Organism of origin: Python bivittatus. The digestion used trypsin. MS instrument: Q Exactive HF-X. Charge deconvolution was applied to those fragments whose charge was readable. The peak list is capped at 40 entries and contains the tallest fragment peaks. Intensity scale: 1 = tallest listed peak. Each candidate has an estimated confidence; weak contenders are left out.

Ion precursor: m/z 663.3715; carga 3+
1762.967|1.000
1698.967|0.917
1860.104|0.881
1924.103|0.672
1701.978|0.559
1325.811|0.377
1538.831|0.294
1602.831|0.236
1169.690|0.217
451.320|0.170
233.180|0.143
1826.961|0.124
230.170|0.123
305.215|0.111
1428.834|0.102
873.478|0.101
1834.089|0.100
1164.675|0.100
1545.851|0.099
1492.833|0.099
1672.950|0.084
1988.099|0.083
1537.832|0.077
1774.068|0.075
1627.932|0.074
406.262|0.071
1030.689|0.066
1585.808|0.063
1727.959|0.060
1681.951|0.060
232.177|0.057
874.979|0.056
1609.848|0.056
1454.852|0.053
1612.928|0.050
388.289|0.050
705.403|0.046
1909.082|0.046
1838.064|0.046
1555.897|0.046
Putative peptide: [TMTpro]-TM[Oxidation]M[Oxidation]EEFK[TMTpro]K[TMTpro]
ID confidence: 90%
Alternative assignments: n/a
PTMs: a TMTpro tag on the N-terminus, oxidation on M2, oxidation on M3, a TMTpro tag on K7 and a TMTpro tag on K8; Elemental formula: C69[13C]21H149N13[15N]6O25S2; Theoretical neutral mass: 1987.0940 Da; Mass error: -0.7 ppm; Backbone bonds with an ion: 3 of 7; From protein: Eukaryotic translation initiation factor 3 subunit B (EIF3B, A0A9F5N6H5); Residues: 515-522; Organism: Python bivittatus; Observed mass: 1987.093 Da; Residues whose order the peaks leave open: M2-E5, F6-K7
Assigned peaks: 451.320 y1; 305.215 cleaved tag; 1988.099 precursor; 406.262 b1; 1030.689 y3